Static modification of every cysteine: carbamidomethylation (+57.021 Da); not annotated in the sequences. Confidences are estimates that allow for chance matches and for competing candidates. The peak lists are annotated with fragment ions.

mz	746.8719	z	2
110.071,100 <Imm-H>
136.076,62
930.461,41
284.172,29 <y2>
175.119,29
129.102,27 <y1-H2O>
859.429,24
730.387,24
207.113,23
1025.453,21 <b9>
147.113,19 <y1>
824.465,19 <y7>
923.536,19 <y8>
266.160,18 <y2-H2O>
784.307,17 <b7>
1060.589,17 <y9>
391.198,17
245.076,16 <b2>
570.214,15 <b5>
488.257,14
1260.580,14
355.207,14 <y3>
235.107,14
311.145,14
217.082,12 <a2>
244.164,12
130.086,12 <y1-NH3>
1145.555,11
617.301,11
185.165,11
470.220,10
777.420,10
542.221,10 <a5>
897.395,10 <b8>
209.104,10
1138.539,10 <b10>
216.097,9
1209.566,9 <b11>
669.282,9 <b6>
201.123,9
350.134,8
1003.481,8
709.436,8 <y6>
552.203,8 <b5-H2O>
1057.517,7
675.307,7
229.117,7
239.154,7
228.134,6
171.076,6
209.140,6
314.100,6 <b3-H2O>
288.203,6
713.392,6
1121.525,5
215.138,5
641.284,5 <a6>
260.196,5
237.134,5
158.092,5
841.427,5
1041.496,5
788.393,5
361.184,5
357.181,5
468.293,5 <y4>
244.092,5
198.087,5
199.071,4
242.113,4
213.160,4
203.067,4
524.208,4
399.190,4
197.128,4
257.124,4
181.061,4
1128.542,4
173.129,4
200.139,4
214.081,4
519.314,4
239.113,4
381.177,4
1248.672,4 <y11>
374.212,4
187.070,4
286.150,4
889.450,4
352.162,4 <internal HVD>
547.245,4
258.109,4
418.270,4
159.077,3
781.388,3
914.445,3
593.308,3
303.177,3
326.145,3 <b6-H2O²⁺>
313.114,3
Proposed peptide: DESTHVDLQLAHK (0.99)
Modifications: none
Mass error: -1.7 ppm
Share of listed intensity explained: 42%
Backbone bonds with an ion: 10 of 12
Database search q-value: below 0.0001
Source protein: Annexin (G4VI62)
Residues: 173-185
Species: Schistosoma mansoni
Precursor neutral mass: 1491.729 Da
Stretches of unproven order: D1-E2, S3-T4

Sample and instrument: The sample was taken from Schistosoma mansoni. Recorded for this sample: material: male head; time: adult, 45 days after mouse infection; sex: male. For digestion, trypsin was used.